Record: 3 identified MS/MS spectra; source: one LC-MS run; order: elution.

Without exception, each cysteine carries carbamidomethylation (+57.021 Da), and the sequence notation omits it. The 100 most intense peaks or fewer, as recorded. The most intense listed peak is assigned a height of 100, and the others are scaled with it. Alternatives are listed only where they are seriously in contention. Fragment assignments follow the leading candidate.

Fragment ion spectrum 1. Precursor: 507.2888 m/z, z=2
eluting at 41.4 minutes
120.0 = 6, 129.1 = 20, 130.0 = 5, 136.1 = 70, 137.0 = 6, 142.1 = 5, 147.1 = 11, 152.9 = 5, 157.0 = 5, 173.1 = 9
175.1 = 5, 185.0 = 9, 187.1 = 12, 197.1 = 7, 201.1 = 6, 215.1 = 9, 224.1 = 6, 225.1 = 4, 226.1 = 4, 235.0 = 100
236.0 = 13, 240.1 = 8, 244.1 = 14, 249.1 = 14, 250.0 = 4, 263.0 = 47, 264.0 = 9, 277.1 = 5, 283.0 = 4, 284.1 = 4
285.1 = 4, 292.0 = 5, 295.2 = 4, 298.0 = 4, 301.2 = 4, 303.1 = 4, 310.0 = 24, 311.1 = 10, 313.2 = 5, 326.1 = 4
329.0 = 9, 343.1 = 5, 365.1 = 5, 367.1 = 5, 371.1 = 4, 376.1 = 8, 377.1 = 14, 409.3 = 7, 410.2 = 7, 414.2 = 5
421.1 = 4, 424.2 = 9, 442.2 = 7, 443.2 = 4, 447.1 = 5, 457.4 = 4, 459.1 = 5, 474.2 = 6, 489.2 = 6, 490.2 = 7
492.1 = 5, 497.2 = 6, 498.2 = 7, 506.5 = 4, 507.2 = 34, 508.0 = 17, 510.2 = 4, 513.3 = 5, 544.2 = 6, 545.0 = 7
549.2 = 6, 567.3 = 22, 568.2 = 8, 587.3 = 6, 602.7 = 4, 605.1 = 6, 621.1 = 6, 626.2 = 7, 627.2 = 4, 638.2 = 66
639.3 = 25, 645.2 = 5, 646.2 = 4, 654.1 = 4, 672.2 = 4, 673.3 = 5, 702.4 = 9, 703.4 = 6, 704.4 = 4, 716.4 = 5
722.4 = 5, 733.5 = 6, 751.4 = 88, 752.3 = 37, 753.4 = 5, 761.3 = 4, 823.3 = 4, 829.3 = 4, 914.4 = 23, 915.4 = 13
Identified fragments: y1 (147.1) | y2 (310.0) | y3 (409.3) | y4 (510.2) | y5 (567.3) | y6 (638.2) | y7 (751.4) | y8 (914.4) | b2 (263.0) | b4 (447.1) | y1-H2O (129.1) | b6-H2O (587.3) | a2 (235.0) | immonium Y (136.1) | y5 iso1 (568.2) | y6 iso1 (639.3) | y7 iso1 (752.3) | y8 iso1 (915.4)
Call: VYIAGTVYK, 0.99
Chemical formula: C49H76N10O13
Mass error: +3.7 ppm
Backbone bonds with an ion: 8 of 8

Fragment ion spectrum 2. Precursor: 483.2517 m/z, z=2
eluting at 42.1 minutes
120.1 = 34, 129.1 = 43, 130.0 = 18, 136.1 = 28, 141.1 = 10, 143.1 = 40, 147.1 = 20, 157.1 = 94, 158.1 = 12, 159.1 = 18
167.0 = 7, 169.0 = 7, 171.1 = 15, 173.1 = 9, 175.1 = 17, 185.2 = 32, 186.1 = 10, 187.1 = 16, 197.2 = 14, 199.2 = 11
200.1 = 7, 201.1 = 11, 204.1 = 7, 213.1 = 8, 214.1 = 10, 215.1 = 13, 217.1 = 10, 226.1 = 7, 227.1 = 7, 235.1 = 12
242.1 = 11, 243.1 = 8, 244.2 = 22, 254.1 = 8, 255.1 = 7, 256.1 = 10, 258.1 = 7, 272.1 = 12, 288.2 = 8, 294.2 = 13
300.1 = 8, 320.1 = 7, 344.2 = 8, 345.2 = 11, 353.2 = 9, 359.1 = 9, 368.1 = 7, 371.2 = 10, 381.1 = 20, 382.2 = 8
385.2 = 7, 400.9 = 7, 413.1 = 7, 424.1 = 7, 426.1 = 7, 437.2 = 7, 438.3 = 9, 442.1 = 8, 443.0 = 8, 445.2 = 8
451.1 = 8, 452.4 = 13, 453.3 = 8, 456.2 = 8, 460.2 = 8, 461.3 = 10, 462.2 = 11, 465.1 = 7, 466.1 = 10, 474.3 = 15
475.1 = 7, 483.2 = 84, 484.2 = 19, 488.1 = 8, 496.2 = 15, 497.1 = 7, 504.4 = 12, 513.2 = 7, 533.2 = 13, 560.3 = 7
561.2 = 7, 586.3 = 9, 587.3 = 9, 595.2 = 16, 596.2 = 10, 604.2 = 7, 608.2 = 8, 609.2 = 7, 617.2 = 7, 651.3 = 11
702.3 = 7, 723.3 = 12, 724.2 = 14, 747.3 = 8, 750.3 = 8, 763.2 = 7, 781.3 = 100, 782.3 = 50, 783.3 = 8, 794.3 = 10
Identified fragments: y1 (147.1) | y2 (294.2) | y3 (381.1) | y4 (496.2) | y5 (595.2) | y6 (724.2) | y7 (781.3) | b2 (185.2) | b3 (242.1) | b4 (371.2) | y1-H2O (129.1) | y7-H2O (763.2) | b2-H2O (167.0) | a2 (157.1) | a3 (214.1) | precursor-H2O++ (474.3) | immonium F (120.1) | y7 iso1 (782.3)
Call: ALGEVDSFK, 0.99
Chemical formula: C43H68N10O15
Mass error: +2.4 ppm
Backbone bonds with an ion: 7 of 8

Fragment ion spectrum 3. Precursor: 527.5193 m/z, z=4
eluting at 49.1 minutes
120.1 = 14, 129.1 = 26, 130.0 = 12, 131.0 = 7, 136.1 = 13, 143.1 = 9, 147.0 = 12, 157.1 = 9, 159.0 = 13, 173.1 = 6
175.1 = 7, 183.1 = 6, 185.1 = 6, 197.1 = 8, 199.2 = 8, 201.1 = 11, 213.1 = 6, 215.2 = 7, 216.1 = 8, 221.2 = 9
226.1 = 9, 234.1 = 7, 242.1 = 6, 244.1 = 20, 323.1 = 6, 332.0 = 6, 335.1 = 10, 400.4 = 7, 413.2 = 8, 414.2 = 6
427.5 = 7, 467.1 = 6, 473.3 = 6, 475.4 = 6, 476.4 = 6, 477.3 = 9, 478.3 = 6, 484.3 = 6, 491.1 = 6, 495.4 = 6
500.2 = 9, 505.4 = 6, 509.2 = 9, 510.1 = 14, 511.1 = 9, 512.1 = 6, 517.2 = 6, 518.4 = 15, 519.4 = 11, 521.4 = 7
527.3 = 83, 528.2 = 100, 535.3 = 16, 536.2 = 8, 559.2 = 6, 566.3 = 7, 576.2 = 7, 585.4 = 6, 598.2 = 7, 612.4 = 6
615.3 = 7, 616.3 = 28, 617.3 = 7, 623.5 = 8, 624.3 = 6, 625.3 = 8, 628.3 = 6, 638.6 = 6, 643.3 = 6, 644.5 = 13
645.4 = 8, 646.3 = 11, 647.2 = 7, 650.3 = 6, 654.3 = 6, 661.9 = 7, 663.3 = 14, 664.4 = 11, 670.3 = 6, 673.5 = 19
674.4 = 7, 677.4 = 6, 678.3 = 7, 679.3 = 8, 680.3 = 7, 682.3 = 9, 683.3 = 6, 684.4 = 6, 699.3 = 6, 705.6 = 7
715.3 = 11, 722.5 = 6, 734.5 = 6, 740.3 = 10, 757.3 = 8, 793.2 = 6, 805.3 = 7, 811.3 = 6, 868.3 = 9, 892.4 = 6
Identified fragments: y1 (147.0) | y2 (234.1) | y3 (335.1) | y5 (535.3) | y6 (663.3) | b2 (159.0) | b12++ (673.5) | y1-H2O (129.1) | y2-H2O (216.1) | y5-H2O (517.2)
Call: ASQDKESDLKNEVQSLTSK, 0.99
Chemical formula: C86H147N25O36
Mass error: +1.9 ppm
Backbone bonds with an ion: 7 of 18

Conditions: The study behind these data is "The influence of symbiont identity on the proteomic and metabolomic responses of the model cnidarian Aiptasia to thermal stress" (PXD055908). Material from Exaiptasia diaphana was analysed. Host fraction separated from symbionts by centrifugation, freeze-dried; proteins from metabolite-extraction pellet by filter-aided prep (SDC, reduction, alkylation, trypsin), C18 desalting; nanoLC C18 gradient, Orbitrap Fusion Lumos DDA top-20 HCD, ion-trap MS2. Sample conditions: material: host tissue fraction (symbionts removed). Enzyme used for proteolysis: trypsin. The instrument in this experiment was Orbitrap Fusion Lumos; ions were fragmented by HCD. Expect fragment mass errors of up to 0.5 m/z.